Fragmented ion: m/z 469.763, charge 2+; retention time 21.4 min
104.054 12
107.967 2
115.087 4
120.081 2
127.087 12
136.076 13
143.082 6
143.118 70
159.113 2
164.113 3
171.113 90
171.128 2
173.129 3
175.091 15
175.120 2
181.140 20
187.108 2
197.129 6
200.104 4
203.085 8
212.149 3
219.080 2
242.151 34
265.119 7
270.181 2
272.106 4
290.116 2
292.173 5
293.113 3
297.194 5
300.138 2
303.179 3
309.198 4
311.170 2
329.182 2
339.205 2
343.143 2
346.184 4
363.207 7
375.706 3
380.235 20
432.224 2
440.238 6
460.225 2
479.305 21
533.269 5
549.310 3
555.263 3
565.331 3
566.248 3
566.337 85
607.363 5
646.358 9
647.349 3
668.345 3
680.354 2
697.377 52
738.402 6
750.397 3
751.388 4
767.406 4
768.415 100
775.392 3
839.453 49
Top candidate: VAAMSVAQR(+6)
Conf.: 99%
Could also be: nothing close
PTMs: a heavy SILAC label on R9; Chemical formula: C32[13C]6H69N13O12S; Matched intensity: 82%; Bonds covered: 8 of 8; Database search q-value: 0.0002; Source protein: ATP-dependent RNA helicase DHX15 (DHX15, O43143); Residues: 196-204; Organism: Homo sapiens; Neutral mass: 937.511 Da; Residues the ladder does not order: none
Marked peaks: 104.054 = imm(M) | 115.087 = internal AA-CO | 143.082 = internal AA | 143.118 = a2 | 159.113 = internal SV-CO | 164.113 = y1-NH3 | 171.113 = b2 | 175.091 = internal AM-CO | 181.140 = y1 | 187.108 = internal SV | 200.104 = internal AQ | 203.085 = internal AM | 219.080 = internal MS | 242.151 = b3 | 272.106 = internal AMS-H2O | 290.116 = internal AMS | 292.173 = y2-NH3 | 309.198 = y2 | 363.207 = y3-NH3 | 375.706 = y7-H2O^2+ | 380.235 = y3 | 460.225 = b5 | 479.305 = y4 | 549.310 = y5-NH3 | 566.337 = y5 | 680.354 = y6-NH3 | 697.377 = y6 | 750.397 = y7-H2O | 751.388 = y7-NH3 | 768.415 = y7 | 839.453 = y8

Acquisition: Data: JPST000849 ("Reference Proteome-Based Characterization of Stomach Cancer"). Material from Homo sapiens was analysed. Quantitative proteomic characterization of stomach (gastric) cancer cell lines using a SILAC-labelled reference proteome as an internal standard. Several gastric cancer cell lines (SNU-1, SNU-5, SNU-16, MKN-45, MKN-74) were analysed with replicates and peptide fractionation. Conditions of this sample: strain: MKN-74; material: cells; health: stomach cancer; fraction: fraction 7. Peptides were generated by digestion with trypsin. Data were collected with HCD fragmentation on Q Exactive.